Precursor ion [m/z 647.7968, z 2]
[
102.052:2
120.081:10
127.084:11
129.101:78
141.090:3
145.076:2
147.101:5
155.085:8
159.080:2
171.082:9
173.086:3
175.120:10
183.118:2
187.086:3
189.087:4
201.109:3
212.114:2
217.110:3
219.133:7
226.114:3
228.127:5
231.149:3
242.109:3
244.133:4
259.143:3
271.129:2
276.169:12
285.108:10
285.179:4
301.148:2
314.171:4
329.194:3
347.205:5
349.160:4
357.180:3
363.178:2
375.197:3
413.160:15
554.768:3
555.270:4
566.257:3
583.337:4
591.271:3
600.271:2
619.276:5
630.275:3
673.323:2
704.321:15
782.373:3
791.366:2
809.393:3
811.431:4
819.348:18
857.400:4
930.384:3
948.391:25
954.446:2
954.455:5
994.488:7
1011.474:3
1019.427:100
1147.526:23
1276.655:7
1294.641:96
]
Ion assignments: y1 at 175.120, y3 at 375.197, y6 at 704.321, y7 at 819.348, y8 at 948.391, y9 at 1019.427, y10 at 1147.526, b2 at 276.169, b3 at 347.205, b5 at 591.271, b7 at 791.366, y8-H2O at 930.384, b2-NH3 at 259.143, b3-H2O at 329.194, immonium F at 120.081
Candidates, best first:
#1 FKAEDEAEAER (very strong, 99%)
Modifications: none
Formula: C54H83N15O22
Monoisotopic mass: 1293.5837 Da
Precursor error: -3.6 ppm
Matched intensity: 39%
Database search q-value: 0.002

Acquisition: The enzyme used for digestion was trypsin.